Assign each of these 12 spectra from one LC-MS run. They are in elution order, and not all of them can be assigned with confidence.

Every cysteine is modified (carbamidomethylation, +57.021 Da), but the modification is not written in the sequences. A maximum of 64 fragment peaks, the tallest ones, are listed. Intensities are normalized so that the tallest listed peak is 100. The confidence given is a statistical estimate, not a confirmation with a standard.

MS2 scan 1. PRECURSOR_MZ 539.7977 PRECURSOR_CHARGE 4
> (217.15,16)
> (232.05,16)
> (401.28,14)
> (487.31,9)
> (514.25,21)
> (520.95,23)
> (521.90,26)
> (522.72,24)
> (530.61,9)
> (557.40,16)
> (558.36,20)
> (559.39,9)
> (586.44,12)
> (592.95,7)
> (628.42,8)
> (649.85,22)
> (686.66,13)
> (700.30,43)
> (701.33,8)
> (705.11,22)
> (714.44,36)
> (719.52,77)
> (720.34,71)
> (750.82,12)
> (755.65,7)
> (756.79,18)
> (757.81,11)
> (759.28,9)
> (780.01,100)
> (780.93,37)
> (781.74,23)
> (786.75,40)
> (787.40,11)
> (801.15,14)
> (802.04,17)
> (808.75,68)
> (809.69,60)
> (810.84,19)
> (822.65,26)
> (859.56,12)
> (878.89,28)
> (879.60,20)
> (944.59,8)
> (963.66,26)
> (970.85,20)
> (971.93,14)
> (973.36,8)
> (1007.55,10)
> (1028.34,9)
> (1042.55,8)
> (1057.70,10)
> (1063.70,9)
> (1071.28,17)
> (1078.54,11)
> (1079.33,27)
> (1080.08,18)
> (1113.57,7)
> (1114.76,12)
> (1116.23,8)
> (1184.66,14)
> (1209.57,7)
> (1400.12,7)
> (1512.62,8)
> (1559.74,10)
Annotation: -
Shortlist: no peptide assigned
Measured neutral mass: 2155.162 Da

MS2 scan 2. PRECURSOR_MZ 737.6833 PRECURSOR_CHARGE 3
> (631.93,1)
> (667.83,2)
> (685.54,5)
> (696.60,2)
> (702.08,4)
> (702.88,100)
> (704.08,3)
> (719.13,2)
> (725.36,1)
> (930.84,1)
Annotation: -
Shortlist: no confident match
Measured neutral mass: 2210.028 Da

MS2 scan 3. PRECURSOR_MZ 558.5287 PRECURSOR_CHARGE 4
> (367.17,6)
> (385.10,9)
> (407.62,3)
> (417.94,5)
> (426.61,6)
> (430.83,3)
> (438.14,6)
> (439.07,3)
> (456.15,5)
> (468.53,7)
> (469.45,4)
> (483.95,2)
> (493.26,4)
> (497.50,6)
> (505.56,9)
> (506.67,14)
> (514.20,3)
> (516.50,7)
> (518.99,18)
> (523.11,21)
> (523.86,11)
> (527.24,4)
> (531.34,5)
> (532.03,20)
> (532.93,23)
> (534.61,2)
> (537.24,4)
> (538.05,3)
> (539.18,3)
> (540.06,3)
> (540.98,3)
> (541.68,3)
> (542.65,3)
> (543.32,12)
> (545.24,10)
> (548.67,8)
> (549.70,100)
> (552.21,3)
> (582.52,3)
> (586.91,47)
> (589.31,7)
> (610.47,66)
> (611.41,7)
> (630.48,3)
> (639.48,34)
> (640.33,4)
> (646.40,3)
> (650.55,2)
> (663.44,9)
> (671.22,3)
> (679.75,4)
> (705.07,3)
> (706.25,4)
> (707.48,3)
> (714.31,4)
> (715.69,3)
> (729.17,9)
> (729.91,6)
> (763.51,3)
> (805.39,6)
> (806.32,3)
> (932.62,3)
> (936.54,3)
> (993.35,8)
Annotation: -
Shortlist: none found
Measured neutral mass: 2230.086 Da

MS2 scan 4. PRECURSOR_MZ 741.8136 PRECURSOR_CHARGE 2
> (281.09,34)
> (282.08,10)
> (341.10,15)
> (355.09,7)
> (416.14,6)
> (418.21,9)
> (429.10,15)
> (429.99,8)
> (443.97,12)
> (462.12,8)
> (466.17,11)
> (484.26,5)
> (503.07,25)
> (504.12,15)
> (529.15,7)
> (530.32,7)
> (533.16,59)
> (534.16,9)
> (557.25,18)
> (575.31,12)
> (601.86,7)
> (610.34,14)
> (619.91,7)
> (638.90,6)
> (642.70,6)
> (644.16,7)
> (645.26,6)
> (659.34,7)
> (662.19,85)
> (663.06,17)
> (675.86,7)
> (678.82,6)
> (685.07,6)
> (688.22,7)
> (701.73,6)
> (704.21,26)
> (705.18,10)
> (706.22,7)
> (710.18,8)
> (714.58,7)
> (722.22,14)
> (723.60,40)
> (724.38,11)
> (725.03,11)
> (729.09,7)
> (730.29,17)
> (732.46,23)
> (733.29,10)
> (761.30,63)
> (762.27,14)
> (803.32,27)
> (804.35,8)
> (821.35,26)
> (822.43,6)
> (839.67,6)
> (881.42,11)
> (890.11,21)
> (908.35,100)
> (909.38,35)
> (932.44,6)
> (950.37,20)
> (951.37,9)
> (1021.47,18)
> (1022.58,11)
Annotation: -
Shortlist: no confident match
Measured neutral mass: 1481.613 Da

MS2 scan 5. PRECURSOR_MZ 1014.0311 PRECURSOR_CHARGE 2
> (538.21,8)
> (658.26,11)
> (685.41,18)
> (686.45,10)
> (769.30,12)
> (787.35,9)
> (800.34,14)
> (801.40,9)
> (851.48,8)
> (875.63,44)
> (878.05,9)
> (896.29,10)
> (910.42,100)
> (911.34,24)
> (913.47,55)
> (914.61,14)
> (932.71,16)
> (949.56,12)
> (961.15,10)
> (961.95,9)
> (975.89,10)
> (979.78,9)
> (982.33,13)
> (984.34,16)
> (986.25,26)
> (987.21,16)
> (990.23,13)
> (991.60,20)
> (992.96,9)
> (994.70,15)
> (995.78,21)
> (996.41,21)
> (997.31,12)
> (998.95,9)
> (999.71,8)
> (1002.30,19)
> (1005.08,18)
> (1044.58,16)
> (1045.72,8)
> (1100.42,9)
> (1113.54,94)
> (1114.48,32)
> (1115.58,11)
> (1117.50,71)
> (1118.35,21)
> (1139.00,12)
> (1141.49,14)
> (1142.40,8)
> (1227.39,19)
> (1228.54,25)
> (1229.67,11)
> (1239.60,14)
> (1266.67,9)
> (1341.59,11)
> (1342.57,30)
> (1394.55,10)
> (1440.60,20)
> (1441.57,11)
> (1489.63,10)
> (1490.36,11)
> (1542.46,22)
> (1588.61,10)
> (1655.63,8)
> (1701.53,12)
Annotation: -
Shortlist: unknown
Measured neutral mass: 2026.048 Da

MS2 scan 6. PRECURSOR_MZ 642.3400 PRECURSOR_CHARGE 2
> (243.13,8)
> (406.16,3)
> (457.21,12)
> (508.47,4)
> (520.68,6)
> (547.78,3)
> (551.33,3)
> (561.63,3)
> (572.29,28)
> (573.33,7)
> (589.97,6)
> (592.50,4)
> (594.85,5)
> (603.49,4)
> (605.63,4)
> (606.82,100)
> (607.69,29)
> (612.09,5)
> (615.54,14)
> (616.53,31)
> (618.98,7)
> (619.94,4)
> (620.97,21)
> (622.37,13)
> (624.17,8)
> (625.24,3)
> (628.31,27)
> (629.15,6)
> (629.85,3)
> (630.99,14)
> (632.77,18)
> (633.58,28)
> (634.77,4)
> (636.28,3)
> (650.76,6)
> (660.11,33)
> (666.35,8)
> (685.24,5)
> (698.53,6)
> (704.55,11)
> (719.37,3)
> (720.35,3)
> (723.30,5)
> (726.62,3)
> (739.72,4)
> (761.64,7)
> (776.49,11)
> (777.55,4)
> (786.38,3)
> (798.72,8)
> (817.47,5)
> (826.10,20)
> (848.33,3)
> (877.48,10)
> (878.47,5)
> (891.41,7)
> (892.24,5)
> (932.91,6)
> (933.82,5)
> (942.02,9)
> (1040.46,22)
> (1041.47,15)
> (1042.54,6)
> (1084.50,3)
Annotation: -
Shortlist: no reliable match
Measured neutral mass: 1282.665 Da

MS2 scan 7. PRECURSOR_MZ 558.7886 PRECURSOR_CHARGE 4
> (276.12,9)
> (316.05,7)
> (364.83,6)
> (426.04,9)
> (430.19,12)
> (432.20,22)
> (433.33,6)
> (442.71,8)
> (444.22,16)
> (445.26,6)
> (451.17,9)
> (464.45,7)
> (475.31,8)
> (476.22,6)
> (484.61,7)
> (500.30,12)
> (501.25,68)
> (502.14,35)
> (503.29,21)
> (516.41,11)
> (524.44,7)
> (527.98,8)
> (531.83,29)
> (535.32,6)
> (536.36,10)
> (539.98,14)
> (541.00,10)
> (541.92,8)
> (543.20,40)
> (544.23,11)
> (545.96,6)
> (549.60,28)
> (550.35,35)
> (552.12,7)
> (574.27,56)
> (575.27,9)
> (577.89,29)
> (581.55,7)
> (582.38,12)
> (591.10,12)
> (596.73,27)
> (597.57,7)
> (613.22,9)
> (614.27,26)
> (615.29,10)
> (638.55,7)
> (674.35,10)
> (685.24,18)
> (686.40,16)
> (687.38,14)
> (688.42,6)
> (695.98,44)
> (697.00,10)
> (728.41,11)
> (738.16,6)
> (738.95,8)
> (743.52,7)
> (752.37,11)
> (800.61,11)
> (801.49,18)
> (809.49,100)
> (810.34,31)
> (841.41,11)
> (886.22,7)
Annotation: -
Shortlist: unknown
Measured neutral mass: 2231.125 Da

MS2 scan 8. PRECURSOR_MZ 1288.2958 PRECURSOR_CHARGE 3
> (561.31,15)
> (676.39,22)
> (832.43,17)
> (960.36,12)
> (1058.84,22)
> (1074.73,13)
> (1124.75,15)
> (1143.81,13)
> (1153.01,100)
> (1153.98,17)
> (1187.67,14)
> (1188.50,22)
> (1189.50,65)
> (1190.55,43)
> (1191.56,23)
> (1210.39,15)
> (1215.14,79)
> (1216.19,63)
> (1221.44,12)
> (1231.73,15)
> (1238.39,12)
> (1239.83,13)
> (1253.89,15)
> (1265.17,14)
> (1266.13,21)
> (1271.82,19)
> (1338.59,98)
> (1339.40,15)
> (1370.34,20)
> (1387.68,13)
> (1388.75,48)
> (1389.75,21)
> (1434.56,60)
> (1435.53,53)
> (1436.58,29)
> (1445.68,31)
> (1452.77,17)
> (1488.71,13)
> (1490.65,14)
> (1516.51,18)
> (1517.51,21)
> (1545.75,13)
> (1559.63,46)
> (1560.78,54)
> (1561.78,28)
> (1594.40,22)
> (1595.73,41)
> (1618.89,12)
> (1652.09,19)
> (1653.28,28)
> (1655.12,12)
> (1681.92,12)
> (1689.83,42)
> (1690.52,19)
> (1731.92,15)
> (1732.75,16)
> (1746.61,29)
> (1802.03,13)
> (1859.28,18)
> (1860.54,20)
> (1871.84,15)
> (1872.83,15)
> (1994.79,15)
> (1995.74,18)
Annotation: -
Shortlist: unassigned
Measured neutral mass: 3861.866 Da

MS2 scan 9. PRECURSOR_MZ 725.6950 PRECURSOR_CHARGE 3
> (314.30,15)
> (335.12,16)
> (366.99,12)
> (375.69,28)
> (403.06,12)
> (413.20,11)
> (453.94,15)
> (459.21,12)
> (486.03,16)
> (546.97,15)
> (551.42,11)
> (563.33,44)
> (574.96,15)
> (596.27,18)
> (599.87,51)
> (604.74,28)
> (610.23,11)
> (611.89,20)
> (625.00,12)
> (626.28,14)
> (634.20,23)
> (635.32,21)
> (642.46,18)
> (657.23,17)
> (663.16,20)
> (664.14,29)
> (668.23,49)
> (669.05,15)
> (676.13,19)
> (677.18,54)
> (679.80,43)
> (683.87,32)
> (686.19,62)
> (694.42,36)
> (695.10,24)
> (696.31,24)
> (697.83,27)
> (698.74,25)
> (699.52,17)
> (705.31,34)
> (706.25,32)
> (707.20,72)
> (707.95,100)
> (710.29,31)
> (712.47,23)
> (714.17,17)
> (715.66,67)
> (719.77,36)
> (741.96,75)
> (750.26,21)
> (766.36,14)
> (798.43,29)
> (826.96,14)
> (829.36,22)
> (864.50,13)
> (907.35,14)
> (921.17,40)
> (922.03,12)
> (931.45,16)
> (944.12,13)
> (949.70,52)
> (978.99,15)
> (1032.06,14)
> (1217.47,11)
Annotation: -
Shortlist: unassigned
Measured neutral mass: 2174.063 Da

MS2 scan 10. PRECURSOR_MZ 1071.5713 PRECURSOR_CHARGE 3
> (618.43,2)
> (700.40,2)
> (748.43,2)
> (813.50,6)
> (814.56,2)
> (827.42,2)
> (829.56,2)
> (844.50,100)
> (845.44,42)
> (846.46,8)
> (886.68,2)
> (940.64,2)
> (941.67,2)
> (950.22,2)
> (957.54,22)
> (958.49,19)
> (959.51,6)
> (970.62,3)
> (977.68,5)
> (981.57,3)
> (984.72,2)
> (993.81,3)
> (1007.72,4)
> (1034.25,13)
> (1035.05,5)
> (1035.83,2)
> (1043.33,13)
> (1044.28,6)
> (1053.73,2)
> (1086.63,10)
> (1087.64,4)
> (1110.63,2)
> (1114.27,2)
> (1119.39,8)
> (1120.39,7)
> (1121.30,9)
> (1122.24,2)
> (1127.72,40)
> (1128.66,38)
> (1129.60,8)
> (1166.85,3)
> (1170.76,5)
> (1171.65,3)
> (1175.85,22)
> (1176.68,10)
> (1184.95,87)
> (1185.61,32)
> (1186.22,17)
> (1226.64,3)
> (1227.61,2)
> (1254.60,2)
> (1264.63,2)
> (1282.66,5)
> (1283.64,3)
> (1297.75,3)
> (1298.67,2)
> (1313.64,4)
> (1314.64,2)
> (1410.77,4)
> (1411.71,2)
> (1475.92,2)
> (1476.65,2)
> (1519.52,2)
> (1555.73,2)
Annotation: -
Shortlist: unidentified
Measured neutral mass: 3211.692 Da

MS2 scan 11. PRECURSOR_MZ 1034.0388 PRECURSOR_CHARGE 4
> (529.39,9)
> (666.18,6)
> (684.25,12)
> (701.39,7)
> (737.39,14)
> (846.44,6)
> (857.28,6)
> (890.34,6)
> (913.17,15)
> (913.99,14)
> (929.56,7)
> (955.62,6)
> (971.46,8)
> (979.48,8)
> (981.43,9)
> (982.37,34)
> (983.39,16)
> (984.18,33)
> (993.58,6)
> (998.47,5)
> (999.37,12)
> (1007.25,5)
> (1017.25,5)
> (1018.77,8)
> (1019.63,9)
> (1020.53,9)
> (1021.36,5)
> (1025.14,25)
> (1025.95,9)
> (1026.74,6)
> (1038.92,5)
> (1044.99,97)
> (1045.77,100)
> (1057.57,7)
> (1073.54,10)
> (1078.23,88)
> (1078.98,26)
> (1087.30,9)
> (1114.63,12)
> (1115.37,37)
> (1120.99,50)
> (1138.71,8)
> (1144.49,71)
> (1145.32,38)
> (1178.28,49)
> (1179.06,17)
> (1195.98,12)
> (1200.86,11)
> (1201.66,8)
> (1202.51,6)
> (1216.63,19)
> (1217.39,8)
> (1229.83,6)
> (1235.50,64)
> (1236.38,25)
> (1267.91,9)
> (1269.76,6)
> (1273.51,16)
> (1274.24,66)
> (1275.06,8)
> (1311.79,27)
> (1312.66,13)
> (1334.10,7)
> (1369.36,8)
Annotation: -
Shortlist: none found
Measured neutral mass: 4132.126 Da

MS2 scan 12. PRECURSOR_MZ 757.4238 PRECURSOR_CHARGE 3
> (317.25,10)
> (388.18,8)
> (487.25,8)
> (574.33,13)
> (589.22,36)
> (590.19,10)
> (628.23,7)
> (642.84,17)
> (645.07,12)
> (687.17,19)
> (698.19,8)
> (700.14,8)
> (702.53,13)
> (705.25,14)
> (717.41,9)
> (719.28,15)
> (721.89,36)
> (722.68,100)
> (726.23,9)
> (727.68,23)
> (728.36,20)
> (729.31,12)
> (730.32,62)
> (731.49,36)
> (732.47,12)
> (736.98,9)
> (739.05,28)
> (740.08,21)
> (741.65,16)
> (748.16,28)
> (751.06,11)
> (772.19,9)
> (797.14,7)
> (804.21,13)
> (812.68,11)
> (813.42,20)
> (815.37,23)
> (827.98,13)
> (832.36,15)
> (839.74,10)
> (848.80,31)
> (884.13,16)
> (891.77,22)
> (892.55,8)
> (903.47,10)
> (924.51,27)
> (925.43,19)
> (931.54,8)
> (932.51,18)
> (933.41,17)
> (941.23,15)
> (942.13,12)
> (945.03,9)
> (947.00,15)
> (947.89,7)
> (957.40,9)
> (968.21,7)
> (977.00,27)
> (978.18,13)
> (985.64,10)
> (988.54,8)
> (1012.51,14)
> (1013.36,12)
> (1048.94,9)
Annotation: -
Shortlist: unassigned
Measured neutral mass: 2269.250 Da

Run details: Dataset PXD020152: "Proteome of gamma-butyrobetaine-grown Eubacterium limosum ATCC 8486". The specimen is from Eubacterium limosum. Proteome of Eubacterium limosum grown on gamma-butyrobetaine to identify enzymes for its demethylation. Four biological replicate cultures were analyzed; comparison to lactate-grown cells comes from earlier datasets. Conditions of this sample: strain: ATCC 8486; genome: CP019962.1; material: cells; treatment: gamma-butyrobetaine as growth substrate; dose: 50 mM; medium: defined anaerobic low salt medium. Digestion enzyme: trypsin. The mass spectrometer used for acquisition was Orbitrap Fusion. Expect fragment mass errors of up to 0.5 m/z.